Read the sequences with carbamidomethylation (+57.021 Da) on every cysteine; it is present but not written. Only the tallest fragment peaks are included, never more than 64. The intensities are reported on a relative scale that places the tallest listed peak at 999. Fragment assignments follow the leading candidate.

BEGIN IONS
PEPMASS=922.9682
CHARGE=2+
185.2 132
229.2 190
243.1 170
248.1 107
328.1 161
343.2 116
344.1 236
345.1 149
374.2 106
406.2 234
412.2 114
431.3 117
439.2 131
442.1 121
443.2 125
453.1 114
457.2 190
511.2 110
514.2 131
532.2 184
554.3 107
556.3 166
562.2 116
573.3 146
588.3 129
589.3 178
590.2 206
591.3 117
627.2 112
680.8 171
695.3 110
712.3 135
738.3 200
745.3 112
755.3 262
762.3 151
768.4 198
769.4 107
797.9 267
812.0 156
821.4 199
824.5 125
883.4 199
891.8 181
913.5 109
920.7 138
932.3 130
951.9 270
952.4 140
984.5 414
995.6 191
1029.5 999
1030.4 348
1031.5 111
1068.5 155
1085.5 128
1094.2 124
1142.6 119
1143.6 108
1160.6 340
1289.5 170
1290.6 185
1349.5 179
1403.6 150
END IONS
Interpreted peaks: 532.2 (y4), 762.3 (y6), 932.3 (y8), 1029.5 (y9), 1160.6 (y10), 1289.5 (y11), 229.2 (b2), 344.1 (b3), 443.2 (b4), 556.3 (b5), 514.2 (y4-H2O), 745.3 (y6-NH3), 952.4 (b9-H2O), 1030.4 (y9 isotope)
Assignment: VEDVLEMPGLTEEQKK
Match probability: 99%
Mods: none
Molecular formula: C79H133N19O29S
Calculated monoisotopic mass: 1843.9237 Da
Share of listed intensity explained: 30%
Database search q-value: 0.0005
Protein's organism: Trichodesmium erythraeum
Order taken from the database: V1-E2, G9-L10, T11-E12, E13-K16

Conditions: The sample was prepared from Trichodesmium erythraeum IMS101. Conditions of this sample: strain: IMS101. The proteins were cleaved with trypsin. Mass spectrometer: Orbitrap Fusion. Fragment masses are of low resolution, good to about 0.5 m/z.